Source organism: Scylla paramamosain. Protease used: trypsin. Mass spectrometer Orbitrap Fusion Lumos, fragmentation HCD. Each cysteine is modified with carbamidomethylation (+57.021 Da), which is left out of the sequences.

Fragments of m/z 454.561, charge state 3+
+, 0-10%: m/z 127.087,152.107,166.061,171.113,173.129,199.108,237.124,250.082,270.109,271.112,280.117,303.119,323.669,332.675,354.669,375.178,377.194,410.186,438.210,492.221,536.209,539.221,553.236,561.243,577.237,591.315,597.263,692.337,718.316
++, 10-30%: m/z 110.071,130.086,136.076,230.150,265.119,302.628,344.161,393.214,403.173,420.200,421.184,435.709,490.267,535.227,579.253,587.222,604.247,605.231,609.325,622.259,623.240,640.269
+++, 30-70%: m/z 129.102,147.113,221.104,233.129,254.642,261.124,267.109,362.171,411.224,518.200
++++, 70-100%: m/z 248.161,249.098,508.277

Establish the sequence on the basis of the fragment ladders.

Precursor m/z = 454.561, charge = 3+, neutral mass = 1360.661 Da.

From a start of water plus a proton (19.018), the y ions read from the C-terminal end:
y1 147.113: +128.095 = K
y2 248.161: +101.048 = T
y3 411.224: +163.063 = Y
y4 508.277: +97.053 = P
y5 609.325: +101.048 = T
MH+ exceeds the last y ion by 752.34, corresponding to a gap, not read here

The b-ion series, read from the N-terminus, with a start of 1.007 (one proton):
b2 267.109: +266.102 = a mass that would fit E + H
b3 438.210: +171.101 = K(+43.01)
b4 553.236: +115.026 = D
b5 640.269: +87.033 = S

b 640.269 plus y 609.325 differs from the neutral mass plus two protons by 113.08 = L/I

From these steps alone: [gap 266.102]K(carb)DSLTPYTK. Any L could be I.

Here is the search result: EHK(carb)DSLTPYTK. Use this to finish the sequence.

266.102 = EH (calculated 266.102)
Total: 1360.662 Da calculated, 1360.661 Da from the precursor.

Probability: 90%
Peak annotations: 147.11 y1 | 248.16 y2 | 411.22 y3 | 508.28 y4 | 254.64 y4(2+) | 609.33 y5 | 267.11 b2 | 438.21 b3 | 553.24 b4 | 640.27 b5 | 129.10 y1-H2O | 130.09 y1-NH3 | 230.15 y2-H2O | 393.21 y3-H2O | 490.27 y4-H2O | 591.32 y5-H2O | 249.10 b2-H2O | 420.20 b3-H2O | 421.18 b3-NH3 | 535.23 b4-H2O | 536.21 b4-NH3 | 622.26 b5-H2O | 623.24 b5-NH3 | 171.11 internal-TP-CO | 199.11 internal-TP | 233.13 internal-PY-CO | 237.12 internal-YT-CO | 261.12 internal-PY | 265.12 internal-YT | 344.16 internal-TPY-H2O | 362.17 internal-TPY | 110.07 H immonium | 136.08 Y immonium